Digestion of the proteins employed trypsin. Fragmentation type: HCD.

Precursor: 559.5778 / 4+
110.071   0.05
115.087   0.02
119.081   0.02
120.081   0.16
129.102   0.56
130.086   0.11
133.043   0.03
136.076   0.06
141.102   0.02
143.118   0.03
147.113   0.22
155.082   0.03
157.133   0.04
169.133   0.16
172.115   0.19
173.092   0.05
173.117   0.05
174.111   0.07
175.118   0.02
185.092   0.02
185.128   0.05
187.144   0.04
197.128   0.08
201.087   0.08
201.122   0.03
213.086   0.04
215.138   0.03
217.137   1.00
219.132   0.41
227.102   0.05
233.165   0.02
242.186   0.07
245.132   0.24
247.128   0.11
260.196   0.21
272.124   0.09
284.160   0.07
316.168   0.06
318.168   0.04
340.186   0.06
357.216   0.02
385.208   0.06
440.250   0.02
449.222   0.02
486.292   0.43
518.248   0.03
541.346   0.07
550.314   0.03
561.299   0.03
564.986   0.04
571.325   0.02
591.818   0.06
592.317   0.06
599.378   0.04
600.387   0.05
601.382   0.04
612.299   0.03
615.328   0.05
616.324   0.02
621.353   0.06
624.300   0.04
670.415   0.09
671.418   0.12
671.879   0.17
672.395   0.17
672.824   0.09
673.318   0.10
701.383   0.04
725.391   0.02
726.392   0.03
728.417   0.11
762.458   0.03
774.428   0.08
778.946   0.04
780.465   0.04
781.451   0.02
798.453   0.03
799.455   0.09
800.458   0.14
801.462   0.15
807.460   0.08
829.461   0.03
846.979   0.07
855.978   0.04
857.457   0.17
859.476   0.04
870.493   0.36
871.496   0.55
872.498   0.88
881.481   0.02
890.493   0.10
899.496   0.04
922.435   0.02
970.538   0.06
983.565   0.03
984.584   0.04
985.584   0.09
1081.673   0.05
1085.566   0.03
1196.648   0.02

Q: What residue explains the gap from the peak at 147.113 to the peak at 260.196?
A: It works out to 113.083, which fits leucine or isoleucine (L/I) (residue mass 113.084).

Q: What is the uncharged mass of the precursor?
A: 2234.282 Da, i.e. (m/z − 1.00728) × 4.

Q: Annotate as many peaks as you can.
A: 147.11 y1, 260.20 y2, 187.14 y3++, 1081.67 y10, 541.35 y10++, 621.35 y11++, 671.88 y12++, 728.42 y13++, 778.95 y14++, 807.46 y15++, 855.98 y16++, 899.50 y17++, 242.19 b2, 780.47 b8, 129.10 y1-H2O, 130.09 y1-NH3, 798.45 y15-H2O++, 846.98 y16-H2O++, 890.49 y17-H2O++, 762.46 b8-H2O, 133.04 C(cam) immonium

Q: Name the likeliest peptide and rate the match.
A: LKPVSPGTITC[Carbamidomethyl]PLRTPGSLLK
P(correct): 99%

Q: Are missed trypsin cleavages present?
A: 1, located after R14.

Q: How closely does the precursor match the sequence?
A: The computed m/z is 559.5778; the error is therefore 0.0 ppm.

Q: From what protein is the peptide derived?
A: APC membrane recruitment protein 2 (AMER2, Q8N7J2, Homo sapiens), residues 584 to 604 (shared; other genes: 1).

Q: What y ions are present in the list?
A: y1, y2, y3, y10, y11, y12, y13, y14, y15, y16 and y17.